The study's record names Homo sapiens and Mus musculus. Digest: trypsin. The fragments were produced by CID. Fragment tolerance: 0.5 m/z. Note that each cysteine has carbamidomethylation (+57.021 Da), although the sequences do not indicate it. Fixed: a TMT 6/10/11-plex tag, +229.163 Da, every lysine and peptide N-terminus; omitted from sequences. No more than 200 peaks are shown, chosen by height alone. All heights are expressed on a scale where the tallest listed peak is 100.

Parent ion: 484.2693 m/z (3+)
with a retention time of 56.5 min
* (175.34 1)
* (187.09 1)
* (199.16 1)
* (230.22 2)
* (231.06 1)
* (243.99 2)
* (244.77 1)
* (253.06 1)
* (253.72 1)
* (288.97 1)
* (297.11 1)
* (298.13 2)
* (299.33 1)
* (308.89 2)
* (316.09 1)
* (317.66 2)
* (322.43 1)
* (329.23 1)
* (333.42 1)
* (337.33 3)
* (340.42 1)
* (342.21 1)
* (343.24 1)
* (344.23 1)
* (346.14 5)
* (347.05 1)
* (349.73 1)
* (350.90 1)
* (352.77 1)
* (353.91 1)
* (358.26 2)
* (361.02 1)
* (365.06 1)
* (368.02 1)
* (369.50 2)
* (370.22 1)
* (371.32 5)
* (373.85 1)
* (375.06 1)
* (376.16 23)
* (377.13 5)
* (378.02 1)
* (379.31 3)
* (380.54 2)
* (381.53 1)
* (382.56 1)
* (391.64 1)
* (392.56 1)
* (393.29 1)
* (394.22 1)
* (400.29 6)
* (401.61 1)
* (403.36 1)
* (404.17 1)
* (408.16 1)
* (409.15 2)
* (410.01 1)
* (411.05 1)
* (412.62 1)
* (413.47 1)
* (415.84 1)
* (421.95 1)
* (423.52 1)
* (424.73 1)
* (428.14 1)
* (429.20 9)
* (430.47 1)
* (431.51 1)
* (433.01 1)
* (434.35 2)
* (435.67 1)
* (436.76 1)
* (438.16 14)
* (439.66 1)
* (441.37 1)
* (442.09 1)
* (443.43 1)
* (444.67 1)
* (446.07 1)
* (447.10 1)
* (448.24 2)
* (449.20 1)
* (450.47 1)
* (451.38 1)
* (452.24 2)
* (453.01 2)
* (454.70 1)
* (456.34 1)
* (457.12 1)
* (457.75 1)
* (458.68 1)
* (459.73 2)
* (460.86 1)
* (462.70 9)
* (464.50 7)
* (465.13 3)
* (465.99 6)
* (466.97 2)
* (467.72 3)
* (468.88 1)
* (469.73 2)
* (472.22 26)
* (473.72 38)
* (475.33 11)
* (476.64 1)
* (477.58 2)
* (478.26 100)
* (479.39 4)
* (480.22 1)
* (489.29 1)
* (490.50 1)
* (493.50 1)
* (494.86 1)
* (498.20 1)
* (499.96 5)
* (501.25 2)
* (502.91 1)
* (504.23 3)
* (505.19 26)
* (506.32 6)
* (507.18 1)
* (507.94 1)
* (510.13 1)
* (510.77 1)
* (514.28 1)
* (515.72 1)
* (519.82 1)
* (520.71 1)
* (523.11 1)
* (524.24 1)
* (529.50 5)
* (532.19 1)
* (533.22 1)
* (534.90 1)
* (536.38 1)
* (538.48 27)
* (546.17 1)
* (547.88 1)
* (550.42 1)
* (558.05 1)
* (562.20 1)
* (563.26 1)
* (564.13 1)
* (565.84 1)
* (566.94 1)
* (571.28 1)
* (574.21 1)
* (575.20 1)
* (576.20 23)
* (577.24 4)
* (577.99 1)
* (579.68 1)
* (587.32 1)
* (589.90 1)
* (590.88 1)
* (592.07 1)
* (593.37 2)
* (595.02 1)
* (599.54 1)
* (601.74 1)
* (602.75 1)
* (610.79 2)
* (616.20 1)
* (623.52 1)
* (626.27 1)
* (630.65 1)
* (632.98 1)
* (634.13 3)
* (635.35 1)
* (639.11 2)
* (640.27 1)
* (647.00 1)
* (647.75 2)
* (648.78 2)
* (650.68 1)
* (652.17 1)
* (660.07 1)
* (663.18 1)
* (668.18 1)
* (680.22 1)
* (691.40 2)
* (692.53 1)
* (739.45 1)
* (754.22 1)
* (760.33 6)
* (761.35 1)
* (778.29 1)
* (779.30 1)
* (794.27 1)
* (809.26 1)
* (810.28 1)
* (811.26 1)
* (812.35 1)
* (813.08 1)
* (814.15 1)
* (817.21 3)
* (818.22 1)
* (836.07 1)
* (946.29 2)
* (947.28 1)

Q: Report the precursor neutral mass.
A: 1449.786 Da = 3 × (m/z − 1.00728).

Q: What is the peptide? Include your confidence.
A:
  FQAPSGEEK	secure

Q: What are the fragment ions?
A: {"376.16": "y1", "634.13": "y3", "317.66": "y3^2+", "346.14": "y4^2+", "438.16": "y6^2+", "576.20": "b3", "760.33": "b5", "817.21": "b6", "538.48": "b8^2+", "429.20": "y6-18^2+", "400.29": "b6-18^2+", "473.72": "y7^2+ or b7^2+", "505.19": "y2 or b2", "478.26": "parent-18^3+", "577.24": "b3 iso1", "761.35": "b5 iso1", "818.22": "b6 iso1"}

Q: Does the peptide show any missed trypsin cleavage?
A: No, none.

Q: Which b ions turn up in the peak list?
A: b3, b5, b6 and b8.

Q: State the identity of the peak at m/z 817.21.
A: The ion b6 gives the peak at m/z 817.21; it corresponds to the first 6 residues (FQAPSG), charge 1+.